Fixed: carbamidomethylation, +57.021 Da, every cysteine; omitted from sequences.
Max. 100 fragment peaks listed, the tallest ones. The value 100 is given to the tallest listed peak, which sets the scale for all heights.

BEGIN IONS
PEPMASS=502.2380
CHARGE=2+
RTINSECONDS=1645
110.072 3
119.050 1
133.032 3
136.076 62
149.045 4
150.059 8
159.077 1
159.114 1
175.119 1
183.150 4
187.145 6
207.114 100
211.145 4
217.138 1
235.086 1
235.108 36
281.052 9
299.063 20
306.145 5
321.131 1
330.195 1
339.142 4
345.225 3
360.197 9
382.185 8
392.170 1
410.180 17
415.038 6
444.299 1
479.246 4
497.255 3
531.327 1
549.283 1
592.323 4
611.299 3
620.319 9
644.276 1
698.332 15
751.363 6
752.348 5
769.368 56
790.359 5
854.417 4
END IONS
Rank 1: AYASNHPIM (very high, 99%)
PTMs: none
Error: +2.1 ppm
Source protein: Carboxypeptidase D (CPD, O75976)
Position in protein: 294-302
Organism: Homo sapiens
Neutral mass: 1002.461 Da
Order not shown by the fragments: A1-Y2, P7-I8
Ions assigned: 110.072 [imm(H)], 136.076 [imm(Y)], 150.059 [y1], 159.077 [internal AS], 183.150 [internal PI-CO], 207.114 [a2], 211.145 [internal PI], 235.108 [b2], 306.145 [b3], 321.131 [internal SNH-H2O], 339.142 [internal SNH], 360.197 [y3], 410.180 [internal ASNH], 479.246 [y4-H2O], 497.255 [y4], 611.299 [y5], 644.276 [b6], 698.332 [y6], 751.363 [y7-H2O], 752.348 [y7-NH3], 769.368 [y7], 854.417 [b8]

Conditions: The sample was prepared from Homo sapiens. Which fragmentation method? HCD.